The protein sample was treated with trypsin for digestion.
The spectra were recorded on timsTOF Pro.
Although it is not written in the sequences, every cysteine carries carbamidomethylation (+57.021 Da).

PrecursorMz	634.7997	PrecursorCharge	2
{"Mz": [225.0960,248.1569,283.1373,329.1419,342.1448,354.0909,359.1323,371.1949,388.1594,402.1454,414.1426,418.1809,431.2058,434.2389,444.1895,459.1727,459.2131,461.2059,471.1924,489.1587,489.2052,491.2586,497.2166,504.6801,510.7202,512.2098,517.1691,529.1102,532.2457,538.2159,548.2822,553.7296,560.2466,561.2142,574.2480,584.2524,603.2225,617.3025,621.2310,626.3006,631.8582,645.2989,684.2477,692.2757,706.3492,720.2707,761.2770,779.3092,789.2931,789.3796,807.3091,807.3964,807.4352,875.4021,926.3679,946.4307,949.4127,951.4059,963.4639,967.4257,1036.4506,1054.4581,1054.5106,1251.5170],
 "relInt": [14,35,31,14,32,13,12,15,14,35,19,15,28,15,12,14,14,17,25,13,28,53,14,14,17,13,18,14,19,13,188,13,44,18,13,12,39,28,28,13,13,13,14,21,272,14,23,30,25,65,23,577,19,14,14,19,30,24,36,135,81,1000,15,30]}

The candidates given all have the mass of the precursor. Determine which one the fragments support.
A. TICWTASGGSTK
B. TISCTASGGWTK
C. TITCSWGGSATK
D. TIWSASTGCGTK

Candidate B.

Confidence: very strong
Matched peaks:
| m/z | ion |
|---|---|
| 248.1569 | y(2) |
| 388.1594 | int(SGGW) |
| 434.2389 | y(3) |
| 444.1895 | b(4)-H2O |
| 491.2586 | y(4) |
| 548.2822 | y(5) |
| 617.3025 | y(6)-H2O |
| 706.3492 | y(7) |
| 789.3796 | y(8)-H2O |
| 807.3964 | y(8) |
| 949.4127 | y(9)-H2O |
| 967.4257 | y(9) |
| 1036.4506 | y(10)-H2O |
| 1054.4581 | y(10) |